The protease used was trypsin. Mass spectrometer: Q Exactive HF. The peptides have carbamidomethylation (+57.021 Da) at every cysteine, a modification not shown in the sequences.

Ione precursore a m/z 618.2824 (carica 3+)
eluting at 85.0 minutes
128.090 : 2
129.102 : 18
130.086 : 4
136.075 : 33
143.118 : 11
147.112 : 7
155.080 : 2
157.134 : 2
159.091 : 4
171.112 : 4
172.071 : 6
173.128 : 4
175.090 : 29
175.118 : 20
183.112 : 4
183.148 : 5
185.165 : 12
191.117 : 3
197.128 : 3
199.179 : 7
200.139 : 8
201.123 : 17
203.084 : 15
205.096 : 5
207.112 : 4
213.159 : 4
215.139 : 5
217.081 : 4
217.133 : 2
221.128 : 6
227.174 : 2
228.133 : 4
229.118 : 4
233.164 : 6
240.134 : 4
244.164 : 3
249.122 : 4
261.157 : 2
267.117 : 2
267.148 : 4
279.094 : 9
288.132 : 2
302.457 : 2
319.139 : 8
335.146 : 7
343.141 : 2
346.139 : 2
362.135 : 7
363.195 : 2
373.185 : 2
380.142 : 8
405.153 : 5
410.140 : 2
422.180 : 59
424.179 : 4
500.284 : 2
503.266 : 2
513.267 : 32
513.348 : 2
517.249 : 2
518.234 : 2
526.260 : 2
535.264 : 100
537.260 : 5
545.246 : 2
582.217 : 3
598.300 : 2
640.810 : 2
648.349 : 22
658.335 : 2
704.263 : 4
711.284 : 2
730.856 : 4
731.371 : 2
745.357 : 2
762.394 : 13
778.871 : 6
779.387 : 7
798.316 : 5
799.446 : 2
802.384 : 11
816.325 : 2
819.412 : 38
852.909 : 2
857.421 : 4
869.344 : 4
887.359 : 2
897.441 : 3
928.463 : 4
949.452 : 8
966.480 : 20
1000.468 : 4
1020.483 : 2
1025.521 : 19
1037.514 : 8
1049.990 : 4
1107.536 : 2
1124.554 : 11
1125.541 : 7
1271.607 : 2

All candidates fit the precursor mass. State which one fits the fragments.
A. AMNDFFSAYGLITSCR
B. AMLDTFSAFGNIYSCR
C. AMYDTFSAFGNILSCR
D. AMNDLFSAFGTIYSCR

C = AMYDTFSAFGNILSCR. Matched b and y fragment ions: 4 for A, 4 for B, 15 for C and 5 for D.

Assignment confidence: 0.99
Identified fragments: 136.08 Y immonium; 172.07 int. GN; 173.13 int. LS-CO; 175.09 a2; 175.12 y1; 183.11 int. LS-H2O; 199.18 int. IL-CO; 200.14 int. NI-CO; 201.12 int. LS; 203.08 b2; 205.10 int. FG; 217.08 int. DT; 221.13 int. TF-CO; 227.17 int. IL; 228.13 int. NI; 249.12 int. TF; 279.09 int. YD; 319.14 int. FGN; 335.15 y2; 362.14 int. YDT-H2O; 373.19 y6-NH3^2+; 380.14 int. YDT; 405.15 y3-NH3; 410.14 int. MYD; 422.18 y3; 517.25 y4-H2O; 518.23 y4-NH3; 535.26 y4; 582.22 b5; 648.35 y5; 711.28 b6-H2O; 745.36 y6-NH3; 762.39 y6; 798.32 b7-H2O; 802.38 y7-NH3; 816.33 b7; 819.41 y7; 869.34 b8-H2O; 887.36 b8; 949.45 y8-NH3; 966.48 y8; 1020.48 y9-NH3; 1037.51 y9; 1107.54 y10-NH3; 1124.55 y10; 1271.61 y11